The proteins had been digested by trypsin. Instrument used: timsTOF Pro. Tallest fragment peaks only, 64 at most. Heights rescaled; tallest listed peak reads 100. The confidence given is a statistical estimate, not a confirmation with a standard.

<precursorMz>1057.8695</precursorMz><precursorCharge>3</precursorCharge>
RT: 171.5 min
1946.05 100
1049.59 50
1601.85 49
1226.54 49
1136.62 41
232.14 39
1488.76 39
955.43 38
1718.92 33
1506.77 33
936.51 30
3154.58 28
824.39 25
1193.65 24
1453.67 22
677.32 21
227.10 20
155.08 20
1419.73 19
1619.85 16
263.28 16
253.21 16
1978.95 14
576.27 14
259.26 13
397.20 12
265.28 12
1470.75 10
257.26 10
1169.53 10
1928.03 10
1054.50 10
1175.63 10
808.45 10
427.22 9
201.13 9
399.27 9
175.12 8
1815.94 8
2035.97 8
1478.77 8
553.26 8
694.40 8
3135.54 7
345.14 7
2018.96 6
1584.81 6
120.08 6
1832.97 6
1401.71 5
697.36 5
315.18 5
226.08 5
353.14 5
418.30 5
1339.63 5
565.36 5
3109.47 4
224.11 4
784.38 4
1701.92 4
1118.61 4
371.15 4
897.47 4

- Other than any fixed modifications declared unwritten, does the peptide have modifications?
  Reportable modification: yes; a TMTpro tag on the N-terminus.

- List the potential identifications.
  [+304.2071]-LFENQLSGPESLVNIGDVMFTGTADGR [very high]

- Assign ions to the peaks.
  120.08 → immonium F
175.12 → y1
227.10 → internal PE
232.14 → y2
371.15 → internal SGPE
418.30 → b1
427.22 → internal PESL
565.36 → b2
576.27 → y6
677.32 → y7
694.40 → b3
808.45 → b4
824.39 → y8
936.51 → b5
955.43 → y9
1049.59 → b6
1054.50 → y10
1118.61 → b7-H2O
1136.62 → b7
1169.53 → y11
1175.63 → b8-H2O
1193.65 → b8
1226.54 → y12
1339.63 → y13
1419.73 → b10
1453.67 → y14
1478.77 → a11
1488.76 → b11-H2O
1506.77 → b11
1601.85 → b12-H2O
1619.85 → b12
1718.92 → b13
1815.94 → b14-NH3
1832.97 → b14
1928.03 → b15-H2O
1946.05 → b15
1978.95 → y19
2035.97 → y20

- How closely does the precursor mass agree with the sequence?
  We calculate m/z 1057.8699, so the error is -0.4 ppm.